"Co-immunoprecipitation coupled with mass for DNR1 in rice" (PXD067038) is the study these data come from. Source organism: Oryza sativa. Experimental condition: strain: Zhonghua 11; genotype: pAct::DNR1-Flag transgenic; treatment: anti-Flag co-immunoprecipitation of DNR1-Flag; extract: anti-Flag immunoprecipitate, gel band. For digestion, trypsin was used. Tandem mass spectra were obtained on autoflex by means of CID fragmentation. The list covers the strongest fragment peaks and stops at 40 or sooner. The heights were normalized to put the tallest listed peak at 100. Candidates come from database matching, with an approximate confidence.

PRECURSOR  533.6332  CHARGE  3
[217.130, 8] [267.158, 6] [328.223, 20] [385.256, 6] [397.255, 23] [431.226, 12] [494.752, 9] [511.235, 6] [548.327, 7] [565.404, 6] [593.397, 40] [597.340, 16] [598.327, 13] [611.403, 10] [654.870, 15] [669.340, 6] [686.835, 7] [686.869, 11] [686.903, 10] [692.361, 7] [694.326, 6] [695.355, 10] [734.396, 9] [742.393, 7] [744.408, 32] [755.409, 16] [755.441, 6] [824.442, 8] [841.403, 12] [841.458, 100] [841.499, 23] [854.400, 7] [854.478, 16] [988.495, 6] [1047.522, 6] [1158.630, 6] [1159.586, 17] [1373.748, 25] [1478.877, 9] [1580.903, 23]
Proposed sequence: LLTLLGM[Oxidation]PFAEHIK (confidence 99%)
Modified residues: oxidation on M7
Molecular formula: C75H123N17O19S
Monoisotopic mass: 1597.8902 Da
Precursor error: -7.8 ppm
Observed mass: 1597.878 Da
Residues the ladder does not order: L4-G6, A10-E11, H12-K14
Explained peaks: y(3) (397.255) | y(5) (597.340) | y(6) (744.408) | y(7) (841.458) | y(8) (988.495) | y(8)++ (494.752) | y(12)++ (686.869) | b(3) (328.223) | b(6) (611.403) | y(7)-NH3 (824.442) | y(12)-CH4SO++ (654.870) | y(13)-H2O++ (734.396) | b(6)-H2O (593.397) | int. PFAEHI (695.355)